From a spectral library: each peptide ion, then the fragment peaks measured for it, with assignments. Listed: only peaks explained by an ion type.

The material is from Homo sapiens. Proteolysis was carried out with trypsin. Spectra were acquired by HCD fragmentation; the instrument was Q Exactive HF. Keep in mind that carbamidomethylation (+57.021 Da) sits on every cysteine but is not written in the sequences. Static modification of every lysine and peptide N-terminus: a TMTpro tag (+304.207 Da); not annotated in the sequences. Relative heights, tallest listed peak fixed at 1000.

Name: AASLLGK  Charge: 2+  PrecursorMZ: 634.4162
pico 305.215 intens. 435 "intact tag"
pico 348.257 intens. 219 "a1"
pico 376.252 intens. 754 "b1"
pico 419.296 intens. 52 "a2"
pico 447.289 intens. 473 "b2"
pico 451.321 intens. 481 "y1"
pico 506.328 intens. 84 "a3"
pico 508.342 intens. 1000 "y2"
pico 516.311 intens. 126 "b3-18"
pico 534.322 intens. 869 "b3"
pico 619.411 intens. 231 "a4"
pico 621.427 intens. 739 "y3"
pico 625.409 intens. 31 "precursor-18^2+"
pico 625.911 intens. 35 "precursor-18^2+ isotope"
pico 629.396 intens. 246 "b4-18"
pico 647.406 intens. 802 "b4"
pico 732.497 intens. 41 "a5"
pico 734.513 intens. 188 "y4"
pico 760.490 intens. 616 "b5"
pico 817.512 intens. 203 "b6"
pico 821.543 intens. 255 "y5"
pico 892.580 intens. 312 "y6"
Est. probability: 85%
Close rivals: AASILGK (prob. 15%)

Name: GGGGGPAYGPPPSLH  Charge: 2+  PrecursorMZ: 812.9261
pico 110.072 intens. 483 "imm. H"
pico 136.076 intens. 434 "imm. Y"
pico 155.082 intens. 124 "int. GP"
pico 156.077 intens. 946 "y1"
pico 157.097 intens. 39 "int. PS-28"
pico 167.118 intens. 46 "int. PP-28"
pico 185.092 intens. 37 "int. PS"
pico 195.113 intens. 90 "int. PP"
pico 251.151 intens. 42 "y2-18"
pico 252.134 intens. 59 "int. GPP"
pico 264.135 intens. 50 "int. PPS-18"
pico 269.161 intens. 145 "y2"
pico 282.145 intens. 96 "int. PPS"
pico 305.215 intens. 109 "intact tag"
pico 362.237 intens. 82 "b1"
pico 379.198 intens. 97 "int. PPPS"
pico 395.229 intens. 116 "int. PPSL"
pico 419.257 intens. 55 "b2"
pico 453.246 intens. 182 "y4"
pico 476.279 intens. 62 "b3"
pico 492.282 intens. 89 "int. PPPSL"
pico 532.291 intens. 55 "y5-18"
pico 533.300 intens. 115 "b4"
pico 550.299 intens. 667 "y5"
pico 590.323 intens. 677 "b5"
pico 629.342 intens. 52 "y6-18"
pico 647.353 intens. 484 "y6"
pico 687.372 intens. 40 "b6"
pico 704.373 intens. 170 "y7"
pico 730.418 intens. 328 "a7"
pico 758.413 intens. 859 "b7"
pico 867.439 intens. 37 "y8"
pico 893.482 intens. 270 "a8"
pico 921.478 intens. 392 "b8"
pico 978.499 intens. 1000 "b9"
Est. probability: 99%

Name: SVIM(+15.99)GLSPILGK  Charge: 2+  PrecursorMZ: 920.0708
pico 305.215 intens. 338 "intact tag"
pico 364.252 intens. 90 "a1"
pico 392.246 intens. 593 "b1"
pico 451.321 intens. 537 "y1"
pico 463.321 intens. 271 "a2"
pico 473.305 intens. 106 "b2-18"
pico 491.315 intens. 704 "b2"
pico 508.342 intens. 893 "y2"
pico 576.405 intens. 353 "a3"
pico 586.389 intens. 131 "b3-18"
pico 604.400 intens. 702 "b3"
pico 621.427 intens. 593 "y3"
pico 687.438 intens. 215 "b4-64"
pico 734.512 intens. 67 "y4"
pico 744.459 intens. 234 "b5-64"
pico 751.435 intens. 171 "b4"
pico 808.458 intens. 157 "b5"
pico 831.564 intens. 1000 "y5"
pico 857.543 intens. 298 "b6-64"
pico 888.070 intens. 833 "precursor-64^2+"
pico 944.575 intens. 362 "b7-64"
pico 990.562 intens. 91 "b7-18"
pico 1008.574 intens. 276 "b7"
pico 1031.678 intens. 58 "y7"
pico 1088.701 intens. 260 "y8"
pico 1154.711 intens. 122 "b9-64"
pico 1171.740 intens. 234 "y9-64"
pico 1218.703 intens. 82 "b9"
pico 1235.739 intens. 82 "y9"
pico 1267.798 intens. 101 "b10-64"
pico 1284.822 intens. 107 "y10-64"
pico 1331.793 intens. 54 "b10"
Est. probability: 99%

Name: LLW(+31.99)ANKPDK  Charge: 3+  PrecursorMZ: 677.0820
pico 305.215 intens. 704 "intact tag"
pico 390.304 intens. 413 "a1"
pico 418.299 intens. 999 "b1"
pico 451.321 intens. 1000 "y1"
pico 531.383 intens. 164 "b2"
pico 548.359 intens. 92 "y4^2+"
pico 566.350 intens. 63 "y2"
pico 663.401 intens. 859 "y3"
pico 683.922 intens. 147 "b6^2+"
pico 749.455 intens. 172 "b3"
pico 789.966 intens. 67 "b8^2+"
pico 790.465 intens. 91 "b8^2+ isotope"
pico 806.477 intens. 65 "y8^2+"
pico 820.494 intens. 87 "b4"
pico 934.547 intens. 429 "b5"
pico 1191.751 intens. 135 "y5-18"
pico 1192.742 intens. 430 "y5-17"
pico 1193.742 intens. 449 "y5-17 isotope"
Est. probability: 90%